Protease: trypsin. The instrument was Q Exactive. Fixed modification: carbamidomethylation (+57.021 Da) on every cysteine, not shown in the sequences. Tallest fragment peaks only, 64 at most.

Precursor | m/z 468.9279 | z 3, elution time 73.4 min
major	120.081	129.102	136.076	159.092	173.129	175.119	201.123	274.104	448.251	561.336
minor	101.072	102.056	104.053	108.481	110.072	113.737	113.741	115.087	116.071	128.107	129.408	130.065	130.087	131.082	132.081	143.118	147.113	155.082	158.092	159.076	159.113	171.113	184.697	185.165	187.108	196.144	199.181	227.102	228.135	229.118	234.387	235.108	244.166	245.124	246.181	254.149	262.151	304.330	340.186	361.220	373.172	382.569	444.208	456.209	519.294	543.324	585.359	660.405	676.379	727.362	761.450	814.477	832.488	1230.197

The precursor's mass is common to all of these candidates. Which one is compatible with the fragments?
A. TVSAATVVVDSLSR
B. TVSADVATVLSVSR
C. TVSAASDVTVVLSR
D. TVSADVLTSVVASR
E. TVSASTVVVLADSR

B; TVSADVATVLSVSR. Matches (b and y ions) = 3 for A, 9 for B, 3 for C, 4 for D and 3 for E.

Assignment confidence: 99%
Ions assigned: 131.082 SA-28 internal | 143.118 VA-28 internal | 158.092 y1-17 | 159.076 SA internal | 159.113 VS-28 internal | 171.113 VA internal | 173.129 a2 | 175.119 y1 | 187.108 VS internal | 201.123 b2 | 245.124 y2-17 | 262.151 y2 | 274.104 SAD internal | 361.220 y3 | 373.172 VSAD internal | 448.251 y4 | 456.209 b5-18 | 543.324 y5-18 | 561.336 y5 | 660.405 y6 | 727.362 b8-18 | 761.450 y7 | 814.477 y8-18 | 832.488 y8